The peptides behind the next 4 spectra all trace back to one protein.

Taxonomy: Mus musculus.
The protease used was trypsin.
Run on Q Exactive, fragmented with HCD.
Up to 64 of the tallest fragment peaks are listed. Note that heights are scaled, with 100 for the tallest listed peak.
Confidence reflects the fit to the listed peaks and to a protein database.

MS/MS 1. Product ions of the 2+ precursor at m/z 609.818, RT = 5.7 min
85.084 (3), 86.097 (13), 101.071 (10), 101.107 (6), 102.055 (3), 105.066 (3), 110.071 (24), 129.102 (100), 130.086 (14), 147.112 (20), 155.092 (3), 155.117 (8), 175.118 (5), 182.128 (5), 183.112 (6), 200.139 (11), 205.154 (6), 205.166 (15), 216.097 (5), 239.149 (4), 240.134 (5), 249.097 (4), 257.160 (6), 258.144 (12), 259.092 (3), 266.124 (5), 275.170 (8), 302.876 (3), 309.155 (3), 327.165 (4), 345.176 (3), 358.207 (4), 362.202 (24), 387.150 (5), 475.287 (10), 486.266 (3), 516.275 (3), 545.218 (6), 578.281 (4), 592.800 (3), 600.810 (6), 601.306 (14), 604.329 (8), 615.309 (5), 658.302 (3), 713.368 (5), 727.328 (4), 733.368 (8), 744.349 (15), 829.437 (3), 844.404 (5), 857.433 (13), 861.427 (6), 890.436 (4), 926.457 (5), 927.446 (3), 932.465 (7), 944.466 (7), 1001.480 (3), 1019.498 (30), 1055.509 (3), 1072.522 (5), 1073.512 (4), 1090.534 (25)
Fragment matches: 86.097 is L/I immonium, 101.071 is Q immonium, 101.107 is a1, 102.055 is E immonium, 129.102 is y1-H2O, 130.086 is y1-NH3, 147.112 is y1, 182.128 is b2-H2O, 183.112 is b2-NH3, 200.139 is b2, 216.097 is SQ internal, 257.160 is y2-H2O, 258.144 is y2-NH3, 259.092 is EE internal, 275.170 is y2, 345.176 is y3-NH3, 358.207 is b4, 362.202 is y3, 387.150 is QEE internal, 475.287 is y4, 486.266 is b5, 600.810 is precursor-H2O(2+), 601.306 is precursor-NH3(2+), 604.329 is y5, 615.309 is b6, 727.328 is b7-NH3, 733.368 is y6, 744.349 is b7, 829.437 is a8, 844.404 is y7-NH3, 857.433 is b8, 861.427 is y7, 926.457 is b9-H2O, 927.446 is b9-NH3, 932.465 is y8, 944.466 is b9, 1001.480 is y9-H2O, 1019.498 is y9, 1072.522 is b10, 1073.512 is y10-NH3, 1090.534 is y10
Best hit: KASAQEEISQK [0.99]

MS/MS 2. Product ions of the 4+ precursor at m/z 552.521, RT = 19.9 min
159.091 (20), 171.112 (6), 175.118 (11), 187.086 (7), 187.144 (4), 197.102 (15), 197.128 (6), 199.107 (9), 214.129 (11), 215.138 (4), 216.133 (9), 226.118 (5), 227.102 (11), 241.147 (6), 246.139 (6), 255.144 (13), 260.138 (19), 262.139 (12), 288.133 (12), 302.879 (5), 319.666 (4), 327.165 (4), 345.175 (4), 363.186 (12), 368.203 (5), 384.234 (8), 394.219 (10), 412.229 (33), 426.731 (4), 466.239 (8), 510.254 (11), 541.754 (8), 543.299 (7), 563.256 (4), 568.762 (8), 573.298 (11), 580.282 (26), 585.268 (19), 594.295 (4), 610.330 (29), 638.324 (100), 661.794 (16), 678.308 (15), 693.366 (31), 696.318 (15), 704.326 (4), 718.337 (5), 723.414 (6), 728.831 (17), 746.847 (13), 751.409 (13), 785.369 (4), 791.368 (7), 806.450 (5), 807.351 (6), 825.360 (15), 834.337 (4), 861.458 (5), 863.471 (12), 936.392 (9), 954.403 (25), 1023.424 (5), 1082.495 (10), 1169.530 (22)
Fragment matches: 159.091 is W immonium, 171.112 is PT-CO internal, 187.144 is IT-CO internal, 197.102 is b2-NH3, 197.128 is IT-H2O internal, 199.107 is PT internal, 214.129 is b2, 215.138 is IT internal, 216.133 is SK internal, 227.102 is PE internal, 246.139 is b5-H2O(2+), 255.144 is b5(2+), 260.138 is TW-CO internal, 262.139 is y2, 288.133 is TW internal, 319.666 is b6(2+), 345.175 is y3-H2O, 363.186 is y3, 384.234 is a4, 394.219 is b4-H2O, 412.229 is b4, 426.731 is b8(2+), 510.254 is y4, 541.754 is y9(2+), 585.268 is y10(2+), 610.330 is a6, 638.324 is b6, 678.308 is y11(2+), 696.318 is y6, 723.414 is a7, 728.831 is y12(2+), 751.409 is b7, 785.369 is y13(2+), 807.351 is y7-H2O, 825.360 is y7, 936.392 is y8-H2O, 954.403 is y8, 1082.495 is y9, 1169.530 is y10
Best hit: GRPTPEITWSKEEGEFTDK [0.99]

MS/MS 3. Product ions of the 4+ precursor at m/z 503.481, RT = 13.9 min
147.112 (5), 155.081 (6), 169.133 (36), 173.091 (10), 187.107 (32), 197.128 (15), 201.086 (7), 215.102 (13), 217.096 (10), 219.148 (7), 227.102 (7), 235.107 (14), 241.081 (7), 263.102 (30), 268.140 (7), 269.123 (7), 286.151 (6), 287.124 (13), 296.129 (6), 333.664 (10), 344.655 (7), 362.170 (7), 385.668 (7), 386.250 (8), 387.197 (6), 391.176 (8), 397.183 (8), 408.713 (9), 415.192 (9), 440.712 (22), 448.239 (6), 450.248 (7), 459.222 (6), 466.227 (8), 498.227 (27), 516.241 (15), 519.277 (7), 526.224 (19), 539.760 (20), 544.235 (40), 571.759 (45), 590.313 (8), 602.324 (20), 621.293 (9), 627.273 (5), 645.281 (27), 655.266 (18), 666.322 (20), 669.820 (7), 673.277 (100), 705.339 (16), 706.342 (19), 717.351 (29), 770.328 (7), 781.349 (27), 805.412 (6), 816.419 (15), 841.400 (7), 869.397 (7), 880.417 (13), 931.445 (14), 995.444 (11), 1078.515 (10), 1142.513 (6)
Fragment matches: 147.112 is y1, 169.133 is PV-CO internal, 187.107 is DV-CO internal, 197.128 is PV internal, 215.102 is DV internal, 227.102 is EP internal, 235.107 is FD-CO internal, 263.102 is FD internal, 268.140 is b2-H2O, 269.123 is b2-NH3, 286.151 is b2, 333.664 is y5(2+), 362.170 is VFD internal, 385.668 is b6(2+), 386.250 is y3-CH4SO, 387.197 is a3, 391.176 is y6(2+), 397.183 is b3-H2O, 408.713 is y7-CH4SO(2+), 415.192 is b3, 440.712 is y7(2+), 450.248 is y3, 459.222 is PVFD internal, 466.227 is y8-CH4SO(2+), 498.227 is y8(2+), 516.241 is a4, 526.224 is b4-H2O, 539.760 is y9-CH4SO(2+), 544.235 is b4, 571.759 is y9(2+), 602.324 is y5-CH4SO, 621.293 is y10(2+), 645.281 is a5, 655.266 is b5-H2O, 666.322 is y5, 669.820 is y11(2+), 673.277 is b5, 717.351 is y6-CH4SO, 770.328 is b6, 781.349 is y6, 816.419 is y7-CH4SO, 841.400 is a7, 869.397 is b7, 880.417 is y7, 931.445 is y8-CH4SO, 995.444 is y8, 1078.515 is y9-CH4SO, 1142.513 is y9
Best hit: EREEEPVFDVDSEM[Oxidation]RK [0.99]

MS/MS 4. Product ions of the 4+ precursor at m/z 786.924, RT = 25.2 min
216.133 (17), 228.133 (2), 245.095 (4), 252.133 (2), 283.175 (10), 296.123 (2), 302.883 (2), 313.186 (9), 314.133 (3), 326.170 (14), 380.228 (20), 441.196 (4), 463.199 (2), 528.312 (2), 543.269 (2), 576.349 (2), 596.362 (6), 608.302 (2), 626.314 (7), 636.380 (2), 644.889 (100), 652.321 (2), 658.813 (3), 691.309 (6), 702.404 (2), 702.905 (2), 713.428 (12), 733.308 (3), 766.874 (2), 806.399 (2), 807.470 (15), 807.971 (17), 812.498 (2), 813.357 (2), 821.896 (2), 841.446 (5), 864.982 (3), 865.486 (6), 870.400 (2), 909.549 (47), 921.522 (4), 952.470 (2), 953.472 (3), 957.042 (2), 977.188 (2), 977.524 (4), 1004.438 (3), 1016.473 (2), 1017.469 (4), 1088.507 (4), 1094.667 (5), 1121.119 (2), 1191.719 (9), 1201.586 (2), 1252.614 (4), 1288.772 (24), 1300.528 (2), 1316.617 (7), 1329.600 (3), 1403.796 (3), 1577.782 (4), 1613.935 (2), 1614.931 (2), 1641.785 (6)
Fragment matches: 216.133 is b2, 228.133 is LN internal, 245.095 is PM[Oxidation] internal, 252.133 is PPG internal, 283.175 is PGK internal, 296.123 is PSE-H2O internal, 313.186 is b3, 314.133 is PSE internal, 326.170 is LDP internal, 380.228 is PPGK internal, 441.196 is DPID internal, 463.199 is PM[Oxidation]FA internal, 528.312 is b5, 543.269 is b10(2+), 576.349 is PPGKPV internal, 596.362 is y11(2+), 626.314 is PSKPSE internal, 636.380 is y12-NH3(2+), 644.889 is y12(2+), 652.321 is b12(2+), 691.309 is PM[Oxidation]FALD internal, 702.404 is y13(2+), 702.905 is y13(2+)+i, 713.428 is y6, 807.470 is y15(2+), 807.971 is y15(2+)+i, 812.498 is y7, 841.446 is b8, 864.982 is y16(2+), 909.549 is y8, 921.522 is y17(2+), 957.042 is y18(2+), 977.188 is y27(3+), 977.524 is y27(3+)+i, 1094.667 is y10, 1191.719 is y11, 1288.772 is y12, 1403.796 is y13, 1613.935 is y15, 1614.931 is y15+i
Best hit: SKPSKPSEPM[Oxidation]FALDPIDPPGKPVPLNITR [0.99]

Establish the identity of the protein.
Titin (Ttn, A2ASS6).